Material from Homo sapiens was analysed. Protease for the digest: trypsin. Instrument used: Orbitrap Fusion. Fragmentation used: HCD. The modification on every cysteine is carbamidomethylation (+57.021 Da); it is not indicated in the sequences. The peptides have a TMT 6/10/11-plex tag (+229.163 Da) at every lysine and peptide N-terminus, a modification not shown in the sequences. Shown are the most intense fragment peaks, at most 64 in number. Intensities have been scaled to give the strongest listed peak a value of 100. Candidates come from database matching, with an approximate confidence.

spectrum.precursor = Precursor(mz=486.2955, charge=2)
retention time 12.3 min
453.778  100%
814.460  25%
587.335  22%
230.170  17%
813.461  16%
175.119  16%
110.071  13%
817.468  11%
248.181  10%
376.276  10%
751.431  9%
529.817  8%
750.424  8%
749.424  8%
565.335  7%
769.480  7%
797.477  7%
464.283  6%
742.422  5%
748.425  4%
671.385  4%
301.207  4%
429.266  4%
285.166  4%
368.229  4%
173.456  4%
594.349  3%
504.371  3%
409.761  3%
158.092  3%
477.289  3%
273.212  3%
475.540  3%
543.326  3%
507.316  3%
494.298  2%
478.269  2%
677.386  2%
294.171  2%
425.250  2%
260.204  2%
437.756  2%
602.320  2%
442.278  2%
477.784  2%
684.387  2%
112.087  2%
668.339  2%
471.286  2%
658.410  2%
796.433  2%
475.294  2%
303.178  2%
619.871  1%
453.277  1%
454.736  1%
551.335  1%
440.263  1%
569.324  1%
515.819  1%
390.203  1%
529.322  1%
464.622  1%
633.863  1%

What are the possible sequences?
#1 AQTGPLR, almost certain, 99%

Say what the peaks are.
{"587.335": "b4", "230.170": "tag ion", "175.119": "y1", "769.480": "a6", "797.477": "b6", "671.385": "y6", "301.207": "b1", "429.266": "b2", "368.229": "y3-NH3", "158.092": "y1-NH3", "477.289": "p-H2O²⁺", "273.212": "a1", "543.326": "y5", "425.250": "y4-NH3", "442.278": "y4", "477.784": "p-NH3²⁺", "684.387": "b5", "112.087": "R-NH3 immonium", "569.324": "b4-H2O"}

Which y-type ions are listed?
y1, y4, y5 and y6.